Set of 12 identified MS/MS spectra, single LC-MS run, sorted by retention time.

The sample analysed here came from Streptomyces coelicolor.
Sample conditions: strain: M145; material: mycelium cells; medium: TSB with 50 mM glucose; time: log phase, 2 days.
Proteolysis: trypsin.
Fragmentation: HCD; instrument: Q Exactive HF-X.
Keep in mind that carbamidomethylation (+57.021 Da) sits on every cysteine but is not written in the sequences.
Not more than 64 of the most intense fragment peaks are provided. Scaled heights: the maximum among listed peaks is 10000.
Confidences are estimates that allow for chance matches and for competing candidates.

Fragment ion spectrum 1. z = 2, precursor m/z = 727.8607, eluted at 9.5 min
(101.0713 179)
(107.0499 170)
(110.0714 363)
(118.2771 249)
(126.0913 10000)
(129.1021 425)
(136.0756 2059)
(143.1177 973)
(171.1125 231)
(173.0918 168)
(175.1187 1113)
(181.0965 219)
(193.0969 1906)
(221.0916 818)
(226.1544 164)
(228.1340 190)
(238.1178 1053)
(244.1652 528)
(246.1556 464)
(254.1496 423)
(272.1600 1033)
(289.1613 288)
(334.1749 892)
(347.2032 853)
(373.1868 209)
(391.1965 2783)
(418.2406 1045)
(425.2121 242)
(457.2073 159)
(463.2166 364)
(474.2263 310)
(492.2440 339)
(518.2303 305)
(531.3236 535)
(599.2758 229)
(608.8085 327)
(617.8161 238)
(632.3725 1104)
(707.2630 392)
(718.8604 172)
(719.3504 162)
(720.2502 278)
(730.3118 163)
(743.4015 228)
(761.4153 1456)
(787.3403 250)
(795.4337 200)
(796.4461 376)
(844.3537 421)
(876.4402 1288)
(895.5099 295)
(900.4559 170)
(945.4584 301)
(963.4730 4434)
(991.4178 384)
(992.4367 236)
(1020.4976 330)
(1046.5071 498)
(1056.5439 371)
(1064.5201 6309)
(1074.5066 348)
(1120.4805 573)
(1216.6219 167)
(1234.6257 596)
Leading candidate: GYK[+42.0106]TSDETLATAR
Confidence in the match: firm
From protein: 3-hydroxybutyryl-coA dehydrogenase (SCO5385, Q9K4C6); Measured neutral mass: 1453.707 Da
Fragment ions: y1 = 175.12; y2 = 246.16; y3 = 347.20; y4 = 418.24; y5 = 531.32; y6 = 632.37; y7 = 761.42; y8 = 876.44; y9 = 963.47; y10 = 1064.52; y11 = 1234.63; y11^2 = 617.82; b2 = 221.09; b3 = 391.20; b4 = 492.24; y7-H2O = 743.40; y9-H2O = 945.46; y10-H2O = 1046.51; y11-H2O = 1216.62; y11-H2O^2 = 608.81; b3-H2O = 373.19; a2 = 193.10; prec-H2O^2 = 718.86; prec-NH3^2 = 719.35; int AT = 173.09; int K[+42.0106]T-CO = 244.17; int K[+42.0106]T-H2O = 254.15; int K[+42.0106]T = 272.16; int YK[+42.0106] = 334.17; K(ac)-NH3 immonium = 126.09; Y immonium = 136.08; K(ac) immonium = 143.12

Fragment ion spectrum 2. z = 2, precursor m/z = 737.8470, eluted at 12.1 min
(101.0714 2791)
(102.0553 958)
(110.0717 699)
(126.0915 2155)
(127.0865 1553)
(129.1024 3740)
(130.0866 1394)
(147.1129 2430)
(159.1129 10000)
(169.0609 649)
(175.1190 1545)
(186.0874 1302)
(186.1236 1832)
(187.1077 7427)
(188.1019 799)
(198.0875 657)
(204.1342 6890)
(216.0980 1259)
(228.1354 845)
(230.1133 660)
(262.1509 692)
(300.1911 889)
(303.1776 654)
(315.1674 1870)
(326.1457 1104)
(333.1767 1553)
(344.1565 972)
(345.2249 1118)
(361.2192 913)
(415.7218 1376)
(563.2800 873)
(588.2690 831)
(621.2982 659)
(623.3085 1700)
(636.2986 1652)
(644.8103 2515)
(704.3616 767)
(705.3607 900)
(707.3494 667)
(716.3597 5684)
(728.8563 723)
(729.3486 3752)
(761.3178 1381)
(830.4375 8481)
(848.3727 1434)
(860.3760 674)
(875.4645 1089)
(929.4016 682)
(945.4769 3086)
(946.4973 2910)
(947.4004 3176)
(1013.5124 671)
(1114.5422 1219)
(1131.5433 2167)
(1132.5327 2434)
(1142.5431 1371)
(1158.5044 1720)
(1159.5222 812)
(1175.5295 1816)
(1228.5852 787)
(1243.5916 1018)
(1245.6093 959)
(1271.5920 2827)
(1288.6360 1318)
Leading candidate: NTQWDPK[+42.0106]SDSVR
Confidence in the match: firm
From protein: BldKB, putative ABC transport system lipoprotein (bldKB, Q93IU2); Measured neutral mass: 1473.679 Da
Fragment ions: y1 = 175.12; y3 = 361.22; y5 = 563.28; y7 = 830.44; y7^2 = 415.72; y9 = 1131.54; b2 = 216.10; b3 = 344.16; y6-NH3 = 716.36; y10-H2O^2 = 621.30; b2-H2O = 198.09; b3-H2O = 326.15; a2 = 188.10; Q immonium = 101.07; K(ac)-NH3 immonium = 126.09

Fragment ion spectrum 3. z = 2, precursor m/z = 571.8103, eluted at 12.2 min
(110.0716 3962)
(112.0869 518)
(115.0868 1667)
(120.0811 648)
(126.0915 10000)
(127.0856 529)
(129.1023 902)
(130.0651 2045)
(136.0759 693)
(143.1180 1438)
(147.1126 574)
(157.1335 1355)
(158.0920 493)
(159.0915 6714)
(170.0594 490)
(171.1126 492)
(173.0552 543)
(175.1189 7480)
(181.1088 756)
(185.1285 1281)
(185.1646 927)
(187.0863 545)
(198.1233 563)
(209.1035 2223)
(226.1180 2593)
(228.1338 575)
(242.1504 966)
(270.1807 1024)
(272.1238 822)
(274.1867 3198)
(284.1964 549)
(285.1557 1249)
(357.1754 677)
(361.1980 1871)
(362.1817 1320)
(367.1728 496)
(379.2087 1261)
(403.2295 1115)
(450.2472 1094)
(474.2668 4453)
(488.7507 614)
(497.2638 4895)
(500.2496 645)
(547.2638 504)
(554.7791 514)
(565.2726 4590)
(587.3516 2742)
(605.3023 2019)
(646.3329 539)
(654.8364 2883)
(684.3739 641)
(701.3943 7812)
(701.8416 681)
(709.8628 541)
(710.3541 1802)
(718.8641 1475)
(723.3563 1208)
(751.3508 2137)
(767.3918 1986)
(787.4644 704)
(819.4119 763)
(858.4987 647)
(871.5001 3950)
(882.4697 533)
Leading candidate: GDVK[+42.0106]NIAEVR
Confidence in the match: firm
From protein: Small ribosomal subunit protein uS3 (rpsC, Q9L0D4); Measured neutral mass: 1141.606 Da
Fragment ions: y1 = 175.12; y2 = 274.19; y3 = 403.23; y4 = 474.27; y5 = 587.35; y6 = 701.39; y7 = 871.50; b2 = 173.06; b3 = 272.12; y1-NH3 = 158.09; y6-NH3 = 684.37; R-NH3 immonium = 112.09; K(ac)-NH3 immonium = 126.09; K(ac) immonium = 143.12

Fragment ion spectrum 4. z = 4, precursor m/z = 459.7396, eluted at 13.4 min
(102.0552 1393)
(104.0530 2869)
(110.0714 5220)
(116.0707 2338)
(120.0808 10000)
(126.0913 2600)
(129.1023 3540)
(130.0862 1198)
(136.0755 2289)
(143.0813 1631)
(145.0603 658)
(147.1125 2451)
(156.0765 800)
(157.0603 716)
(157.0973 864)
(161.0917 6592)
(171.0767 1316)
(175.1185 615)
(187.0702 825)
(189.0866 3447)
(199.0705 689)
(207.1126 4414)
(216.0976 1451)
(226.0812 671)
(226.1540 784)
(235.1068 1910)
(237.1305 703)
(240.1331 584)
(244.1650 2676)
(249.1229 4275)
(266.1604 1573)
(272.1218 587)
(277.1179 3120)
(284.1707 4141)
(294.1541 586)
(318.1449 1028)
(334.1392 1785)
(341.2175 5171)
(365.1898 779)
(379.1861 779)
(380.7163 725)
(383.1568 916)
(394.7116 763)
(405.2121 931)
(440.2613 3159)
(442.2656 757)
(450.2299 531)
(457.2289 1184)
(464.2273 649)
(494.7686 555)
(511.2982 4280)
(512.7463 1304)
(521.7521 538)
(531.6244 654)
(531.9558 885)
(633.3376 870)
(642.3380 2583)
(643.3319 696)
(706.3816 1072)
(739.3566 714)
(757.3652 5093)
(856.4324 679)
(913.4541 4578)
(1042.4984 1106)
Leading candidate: NEPK[+42.0106]HVFHVTYTPPK
Confidence in the match: good
From protein: Adenylate kinase (adk, P43414); Measured neutral mass: 1834.929 Da
Fragment ions: y1 = 147.11; y2 = 244.17; y3 = 341.22; y4 = 442.27; y6 = 706.38; y13^3 = 531.62; y1-H2O = 129.10; y1-NH3 = 130.09; y2-H2O = 226.15; y7-NH3^2 = 394.71; b2-H2O = 226.08; b6-H2O^2 = 365.19; b12-H2O^2 = 739.36; a2 = 216.10; E immonium = 102.06; H immonium = 110.07; F immonium = 120.08; K(ac)-NH3 immonium = 126.09; Y immonium = 136.08; y13^3 13C = 531.96
Probably co-isolated: TSFEGVDMAGVHK (3+), giving b2 = 189.09; y2 = 284.17; y4 = 440.26; y5 = 511.30; y6 = 642.34; y7 = 757.37; y8 = 856.43; y9 = 913.45; y10 = 1042.50

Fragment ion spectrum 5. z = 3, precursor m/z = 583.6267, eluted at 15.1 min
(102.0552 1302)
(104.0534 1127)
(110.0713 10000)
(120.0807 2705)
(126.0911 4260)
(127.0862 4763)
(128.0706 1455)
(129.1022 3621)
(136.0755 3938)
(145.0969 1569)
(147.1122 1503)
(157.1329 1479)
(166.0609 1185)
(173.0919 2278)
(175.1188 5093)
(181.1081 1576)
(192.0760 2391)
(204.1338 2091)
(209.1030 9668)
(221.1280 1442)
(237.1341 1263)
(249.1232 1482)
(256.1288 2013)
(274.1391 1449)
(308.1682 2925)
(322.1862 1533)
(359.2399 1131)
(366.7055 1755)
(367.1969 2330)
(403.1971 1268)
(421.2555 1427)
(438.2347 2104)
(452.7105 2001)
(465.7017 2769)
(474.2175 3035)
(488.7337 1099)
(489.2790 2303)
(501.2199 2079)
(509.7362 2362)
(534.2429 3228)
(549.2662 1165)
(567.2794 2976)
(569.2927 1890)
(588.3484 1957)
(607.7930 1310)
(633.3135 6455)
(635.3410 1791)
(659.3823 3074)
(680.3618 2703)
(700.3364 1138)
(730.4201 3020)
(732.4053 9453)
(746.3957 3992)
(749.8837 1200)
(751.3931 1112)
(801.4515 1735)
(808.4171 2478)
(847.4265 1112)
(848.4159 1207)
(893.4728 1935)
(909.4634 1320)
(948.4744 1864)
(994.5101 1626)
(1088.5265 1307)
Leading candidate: AHVGK[+42.0106]HETDPFEALR
Confidence in the match: firm
From protein: Polymerase/histidinol phosphatase N-terminal domain-containing protein (SCO5161, Q9FBJ7); Measured neutral mass: 1747.858 Da
Fragment ions: y1 = 175.12; y3 = 359.24; y5 = 635.34; y6 = 732.41; y6^2 = 366.71; y7 = 847.43; y8 = 948.47; y10^2 = 607.79; b2 = 209.10; b3 = 308.17; a2 = 181.11; E immonium = 102.06; H immonium = 110.07; F immonium = 120.08; K(ac)-NH3 immonium = 126.09

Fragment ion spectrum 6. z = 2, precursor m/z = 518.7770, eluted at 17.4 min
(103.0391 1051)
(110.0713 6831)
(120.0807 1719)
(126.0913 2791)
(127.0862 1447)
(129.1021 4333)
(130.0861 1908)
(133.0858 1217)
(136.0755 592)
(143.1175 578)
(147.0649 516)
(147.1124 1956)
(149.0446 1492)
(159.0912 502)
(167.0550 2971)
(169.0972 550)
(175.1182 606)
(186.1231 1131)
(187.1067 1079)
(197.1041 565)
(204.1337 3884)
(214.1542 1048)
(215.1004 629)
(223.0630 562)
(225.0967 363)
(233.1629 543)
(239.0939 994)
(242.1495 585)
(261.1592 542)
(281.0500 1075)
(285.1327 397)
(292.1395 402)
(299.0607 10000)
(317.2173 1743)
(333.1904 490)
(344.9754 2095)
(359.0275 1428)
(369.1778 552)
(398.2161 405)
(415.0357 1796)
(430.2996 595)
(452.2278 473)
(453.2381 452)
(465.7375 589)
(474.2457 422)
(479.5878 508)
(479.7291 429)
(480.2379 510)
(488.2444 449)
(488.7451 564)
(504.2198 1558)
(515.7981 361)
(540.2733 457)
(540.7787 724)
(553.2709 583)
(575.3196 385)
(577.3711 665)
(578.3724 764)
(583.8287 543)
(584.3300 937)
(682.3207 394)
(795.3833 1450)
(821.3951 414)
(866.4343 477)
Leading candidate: K[+42.0106]AIEGYWK
Confidence in the match: good
From protein: 5-methyltetrahydropteroyltriglutamate--homocysteine methyltransferase (metE, Q93J59); Measured neutral mass: 1035.539 Da
Fragment ions: y1 = 147.11; y2 = 333.19; y4 = 553.27; y5 = 682.32; y7 = 866.43; b2 = 242.15; y1-H2O = 129.10; y1-NH3 = 130.09; a1 = 143.12; a2 = 214.15; K(ac)-NH3 immonium = 126.09; Y immonium = 136.08; W immonium = 159.09

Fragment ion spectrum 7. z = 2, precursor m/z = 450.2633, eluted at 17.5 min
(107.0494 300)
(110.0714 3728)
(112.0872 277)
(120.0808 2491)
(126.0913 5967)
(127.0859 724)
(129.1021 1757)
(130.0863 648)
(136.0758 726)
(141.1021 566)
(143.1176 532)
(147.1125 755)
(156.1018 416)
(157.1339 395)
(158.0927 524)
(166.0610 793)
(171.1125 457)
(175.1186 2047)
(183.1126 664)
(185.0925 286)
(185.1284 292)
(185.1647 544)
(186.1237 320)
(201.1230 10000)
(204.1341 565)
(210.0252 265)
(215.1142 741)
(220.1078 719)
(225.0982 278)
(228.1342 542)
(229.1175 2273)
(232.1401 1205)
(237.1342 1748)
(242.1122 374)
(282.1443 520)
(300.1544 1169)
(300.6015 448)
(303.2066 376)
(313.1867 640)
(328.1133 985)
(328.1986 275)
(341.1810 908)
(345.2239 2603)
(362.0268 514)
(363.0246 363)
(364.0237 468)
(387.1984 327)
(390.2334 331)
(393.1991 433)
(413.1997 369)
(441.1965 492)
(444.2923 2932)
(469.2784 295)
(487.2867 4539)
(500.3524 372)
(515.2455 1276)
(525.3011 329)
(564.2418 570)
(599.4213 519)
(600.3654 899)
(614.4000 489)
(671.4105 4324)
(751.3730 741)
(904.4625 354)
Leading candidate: DIALPSGVK
Confidence in the match: firm
From protein: Large ribosomal subunit protein bL25 (rplY, Q9K3T9); Measured neutral mass: 898.512 Da
Fragment ions: y1 = 147.11; y4 = 390.23; y5 = 487.29; y6 = 600.37; y7 = 671.41; b2 = 229.12; b3 = 300.15; y1-H2O = 129.10; y1-NH3 = 130.09; y5-H2O = 469.28; b3-H2O = 282.14; a2 = 201.12; int PSG = 242.11; int PSGV = 341.18

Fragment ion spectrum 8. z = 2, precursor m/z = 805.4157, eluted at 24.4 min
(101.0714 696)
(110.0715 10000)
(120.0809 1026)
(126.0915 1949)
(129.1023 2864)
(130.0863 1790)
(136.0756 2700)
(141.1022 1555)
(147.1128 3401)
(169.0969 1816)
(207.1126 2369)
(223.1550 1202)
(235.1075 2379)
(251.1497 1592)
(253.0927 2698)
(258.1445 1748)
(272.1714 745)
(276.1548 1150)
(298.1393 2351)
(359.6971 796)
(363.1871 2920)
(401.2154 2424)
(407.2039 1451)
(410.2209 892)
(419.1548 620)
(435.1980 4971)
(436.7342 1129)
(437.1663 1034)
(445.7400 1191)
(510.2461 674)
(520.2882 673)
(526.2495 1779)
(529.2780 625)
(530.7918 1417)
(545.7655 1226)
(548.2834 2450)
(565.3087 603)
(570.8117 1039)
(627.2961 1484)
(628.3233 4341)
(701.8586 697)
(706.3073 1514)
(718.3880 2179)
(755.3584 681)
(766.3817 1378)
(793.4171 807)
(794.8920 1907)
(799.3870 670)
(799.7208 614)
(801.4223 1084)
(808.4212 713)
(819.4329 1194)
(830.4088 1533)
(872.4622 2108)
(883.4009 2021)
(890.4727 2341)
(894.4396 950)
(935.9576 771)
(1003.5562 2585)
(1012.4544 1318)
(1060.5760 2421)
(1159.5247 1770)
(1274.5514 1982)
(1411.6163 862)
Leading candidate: SFSDLPK[+42.0106]NAQAYVK
Confidence in the match: good
From protein: Adenylosuccinate synthetase (purA, Q9X8P6); Measured neutral mass: 1608.817 Da
Fragment ions: y1 = 147.11; y7 = 793.42; y9 = 1060.58; y9^2 = 530.79; b2 = 235.11; b4 = 437.17; y1-H2O = 129.10; y1-NH3 = 130.09; b4-H2O = 419.15; a2 = 207.11; Q immonium = 101.07; F immonium = 120.08; K(ac)-NH3 immonium = 126.09; Y immonium = 136.08

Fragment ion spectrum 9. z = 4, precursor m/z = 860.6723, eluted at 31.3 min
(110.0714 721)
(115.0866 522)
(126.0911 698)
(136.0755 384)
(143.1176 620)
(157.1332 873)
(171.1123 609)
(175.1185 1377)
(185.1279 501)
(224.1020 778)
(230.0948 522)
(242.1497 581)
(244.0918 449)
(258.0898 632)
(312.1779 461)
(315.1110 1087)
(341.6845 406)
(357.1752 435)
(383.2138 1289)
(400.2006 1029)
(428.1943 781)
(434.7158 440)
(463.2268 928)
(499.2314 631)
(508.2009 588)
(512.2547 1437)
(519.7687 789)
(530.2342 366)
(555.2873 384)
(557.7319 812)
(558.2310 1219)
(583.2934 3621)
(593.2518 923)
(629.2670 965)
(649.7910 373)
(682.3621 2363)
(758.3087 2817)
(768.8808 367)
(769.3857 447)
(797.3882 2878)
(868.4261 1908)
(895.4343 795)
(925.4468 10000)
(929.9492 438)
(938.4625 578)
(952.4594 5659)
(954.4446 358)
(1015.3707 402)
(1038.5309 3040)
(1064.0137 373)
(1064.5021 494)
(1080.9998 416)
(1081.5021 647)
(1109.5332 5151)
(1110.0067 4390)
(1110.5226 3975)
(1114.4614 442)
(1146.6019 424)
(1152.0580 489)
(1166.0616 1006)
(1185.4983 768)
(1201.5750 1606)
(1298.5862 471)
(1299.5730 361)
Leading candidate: AAYDHAEPCVAIIK[+42.0106]HANPCGIAIGADVAEAHR
Confidence in the match: firm
From protein: Bifunctional purine biosynthesis protein PurH (purH, Q9KY50); Measured neutral mass: 3438.660 Da
Fragment ions: y1 = 175.12; y2 = 312.18; y3 = 383.21; y4 = 512.25; y5 = 583.29; y6 = 682.36; y6^2 = 341.68; y7 = 797.39; y8 = 868.43; y8^2 = 434.72; y9 = 925.45; y9^2 = 463.23; y10 = 1038.53; y10^2 = 519.77; y11^2 = 555.29; y15^2 = 768.88; y18^2 = 929.95; b5 = 558.23; b6 = 629.27; b7 = 758.31; b9^2 = 508.20; b10 = 1114.46; b10^2 = 557.73; b11 = 1185.50; b11^2 = 593.25; b12 = 1298.59; b12^2 = 649.79; b16^2 = 895.43; b17^2 = 952.46; b19^2 = 1081.00; b21^2 = 1166.06; b22^2 = 1201.58; a2 = 115.09; a5 = 530.23; int AI-CO = 157.13; int VA = 171.11; int AI = 185.13; int PC-CO = 230.09; int GIA = 242.15; int GAD = 244.09; int PC = 258.09; int PCG = 315.11; int IGAD = 357.18; int PCVA = 428.19; int PCGIA = 499.23; H immonium = 110.07; K(ac)-NH3 immonium = 126.09; Y immonium = 136.08; K(ac) immonium = 143.12; y15^2 13C = 769.39; b19^2 13C = 1081.50

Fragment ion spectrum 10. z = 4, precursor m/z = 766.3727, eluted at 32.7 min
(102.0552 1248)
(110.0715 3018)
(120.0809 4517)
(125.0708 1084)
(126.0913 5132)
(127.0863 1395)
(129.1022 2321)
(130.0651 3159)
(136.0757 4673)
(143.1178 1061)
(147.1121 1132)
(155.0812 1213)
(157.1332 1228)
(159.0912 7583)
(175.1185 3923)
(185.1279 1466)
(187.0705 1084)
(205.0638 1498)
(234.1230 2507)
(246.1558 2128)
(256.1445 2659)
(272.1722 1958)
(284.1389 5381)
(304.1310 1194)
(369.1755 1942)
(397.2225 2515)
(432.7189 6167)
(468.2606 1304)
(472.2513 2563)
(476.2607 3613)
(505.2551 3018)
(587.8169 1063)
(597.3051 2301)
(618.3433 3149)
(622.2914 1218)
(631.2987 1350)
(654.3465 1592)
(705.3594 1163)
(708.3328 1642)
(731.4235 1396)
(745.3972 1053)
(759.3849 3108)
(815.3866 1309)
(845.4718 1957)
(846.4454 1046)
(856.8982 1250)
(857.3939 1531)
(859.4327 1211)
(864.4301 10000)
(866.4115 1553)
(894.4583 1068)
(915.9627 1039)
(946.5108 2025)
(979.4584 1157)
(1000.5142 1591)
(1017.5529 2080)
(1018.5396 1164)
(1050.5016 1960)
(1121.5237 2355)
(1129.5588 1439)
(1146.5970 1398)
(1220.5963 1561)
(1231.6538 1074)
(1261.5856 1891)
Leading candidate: EALHEHGK[+42.0106]TSEPGVDTWEATNLLCVAR
Confidence in the match: good
From protein: L-aspartate oxidase (nadB, Q9X8N8); Measured neutral mass: 3061.462 Da
Fragment ions: y1 = 175.12; y2 = 246.16; y4 = 505.26; y5 = 618.34; y6 = 731.42; y7 = 845.47; y8 = 946.51; y9 = 1017.55; y10 = 1146.60; b11 = 1261.59; b11^2 = 631.30; b13^2 = 708.33; b15^2 = 815.39; y9-NH3 = 1000.51; y10-NH3 = 1129.56; b11-H2O^2 = 622.29; b16-H2O^2 = 856.90; b16-NH3^2 = 857.39; a1 = 102.06; int PGVD = 369.18; H immonium = 110.07; K(ac)-NH3 immonium = 126.09; K(ac) immonium = 143.12; W immonium = 159.09

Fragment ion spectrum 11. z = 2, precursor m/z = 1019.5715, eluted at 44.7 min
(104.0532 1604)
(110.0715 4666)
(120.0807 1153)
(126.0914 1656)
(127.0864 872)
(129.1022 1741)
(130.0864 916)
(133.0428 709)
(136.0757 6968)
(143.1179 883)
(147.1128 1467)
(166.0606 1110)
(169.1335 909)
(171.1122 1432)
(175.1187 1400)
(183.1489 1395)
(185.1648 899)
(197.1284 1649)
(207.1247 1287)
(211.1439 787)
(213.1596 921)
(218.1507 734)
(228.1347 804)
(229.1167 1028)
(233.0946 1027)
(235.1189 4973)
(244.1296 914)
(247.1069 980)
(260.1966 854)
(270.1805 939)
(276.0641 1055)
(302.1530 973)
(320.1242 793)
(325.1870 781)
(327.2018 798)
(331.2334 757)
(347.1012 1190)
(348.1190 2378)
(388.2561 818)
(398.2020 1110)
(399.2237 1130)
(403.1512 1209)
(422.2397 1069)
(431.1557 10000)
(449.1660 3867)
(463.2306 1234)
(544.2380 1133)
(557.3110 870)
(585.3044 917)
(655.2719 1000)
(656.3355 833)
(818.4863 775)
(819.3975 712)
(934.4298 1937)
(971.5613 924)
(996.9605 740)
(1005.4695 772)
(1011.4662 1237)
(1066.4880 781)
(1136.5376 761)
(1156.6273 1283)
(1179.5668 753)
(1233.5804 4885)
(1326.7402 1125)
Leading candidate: GLMTPVIK[+42.0106]NAGDLNLAGIAK
Confidence in the match: good
From protein: Dihydrolipoamide acetyltransferase component of pyruvate dehydrogenase complex (sucB, Q9S2Q5); Measured neutral mass: 2037.128 Da
Fragment ions: y1 = 147.11; y2 = 218.15; y3 = 331.23; y4 = 388.26; y10 = 971.56; y12 = 1156.63; y13 = 1326.74; y16^2 = 818.49; b2 = 171.11; b3 = 302.15; y1-H2O = 129.10; y1-NH3 = 130.09; a2 = 143.12; M immonium = 104.05; K(ac)-NH3 immonium = 126.09

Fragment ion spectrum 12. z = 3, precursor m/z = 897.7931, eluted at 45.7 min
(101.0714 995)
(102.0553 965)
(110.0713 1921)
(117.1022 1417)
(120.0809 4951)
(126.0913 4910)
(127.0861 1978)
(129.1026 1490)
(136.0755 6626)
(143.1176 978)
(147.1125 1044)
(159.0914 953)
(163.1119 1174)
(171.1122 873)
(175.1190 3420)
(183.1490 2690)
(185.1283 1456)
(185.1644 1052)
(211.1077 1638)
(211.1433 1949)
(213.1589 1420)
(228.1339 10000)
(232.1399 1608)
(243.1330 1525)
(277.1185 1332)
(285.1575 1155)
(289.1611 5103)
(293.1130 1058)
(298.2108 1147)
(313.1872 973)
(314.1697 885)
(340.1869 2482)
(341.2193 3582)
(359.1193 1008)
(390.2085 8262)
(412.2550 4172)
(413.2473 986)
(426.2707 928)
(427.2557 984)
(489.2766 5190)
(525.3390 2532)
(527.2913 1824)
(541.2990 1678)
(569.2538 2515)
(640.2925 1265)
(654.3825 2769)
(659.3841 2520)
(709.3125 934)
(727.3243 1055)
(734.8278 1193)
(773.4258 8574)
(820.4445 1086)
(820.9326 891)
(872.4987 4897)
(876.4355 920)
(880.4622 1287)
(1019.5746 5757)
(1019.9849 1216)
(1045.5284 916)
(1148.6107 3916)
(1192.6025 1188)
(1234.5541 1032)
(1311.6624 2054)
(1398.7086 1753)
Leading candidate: VQIAIEPIEGGDASYEFVNK[+42.0106]VTGGR
Confidence in the match: firm
From protein: Elongation factor G 1 (fusA, P40173); Measured neutral mass: 2690.357 Da
Fragment ions: y1 = 175.12; y2 = 232.14; y3 = 289.16; y4 = 390.21; y5 = 489.28; y6 = 659.38; y7 = 773.43; y8 = 872.50; y9 = 1019.57; y10 = 1148.61; y11 = 1311.66; y12 = 1398.71; b2 = 228.13; b3 = 341.22; b4 = 412.26; b5 = 525.34; b6 = 654.38; b2-NH3 = 211.11; int PI-CO = 183.15; int IA = 185.13; int PI = 211.14; int IE = 243.13; int EF = 277.12; int NK[+42.0106] = 285.16; int YE = 293.11; int IAI = 298.21; int QIA = 313.19; int AIE = 314.17; int IEP = 340.19; int EGGD = 359.12; int QIAI = 426.27; int IAIE = 427.26; int PIEGGD = 569.25; Q immonium = 101.07; E immonium = 102.06; F immonium = 120.08; K(ac)-NH3 immonium = 126.09; Y immonium = 136.08; K(ac) immonium = 143.12